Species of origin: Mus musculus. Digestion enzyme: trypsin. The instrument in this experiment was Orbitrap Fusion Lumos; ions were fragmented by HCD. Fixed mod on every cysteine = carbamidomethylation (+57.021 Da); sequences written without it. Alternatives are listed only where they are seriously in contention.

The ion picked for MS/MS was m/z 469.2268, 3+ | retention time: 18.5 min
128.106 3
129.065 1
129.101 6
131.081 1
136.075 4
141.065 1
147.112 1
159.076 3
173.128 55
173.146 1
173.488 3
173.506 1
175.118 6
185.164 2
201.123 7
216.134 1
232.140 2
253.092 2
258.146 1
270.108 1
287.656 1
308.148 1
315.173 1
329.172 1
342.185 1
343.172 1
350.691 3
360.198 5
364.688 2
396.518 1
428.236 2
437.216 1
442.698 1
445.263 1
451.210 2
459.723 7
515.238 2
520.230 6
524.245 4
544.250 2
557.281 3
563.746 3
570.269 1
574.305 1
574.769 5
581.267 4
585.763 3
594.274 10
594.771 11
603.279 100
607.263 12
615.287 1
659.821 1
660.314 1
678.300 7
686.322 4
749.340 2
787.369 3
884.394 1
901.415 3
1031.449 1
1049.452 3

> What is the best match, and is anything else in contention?
YKHDLAASCQGR
Match probability: 99%
Could also be: n/a

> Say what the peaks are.
175.118 (y(1)), 232.140 (y(2)), 360.198 (y(3)), 520.230 (y(4)), 607.263 (y(5)), 678.300 (y(6)), 749.340 (y(7)), 544.250 (b(4)), 329.172 (b(5) 2+), 364.688 (b(6) 2+), 343.172 (y(3)-NH3), 136.075 (imm(Y))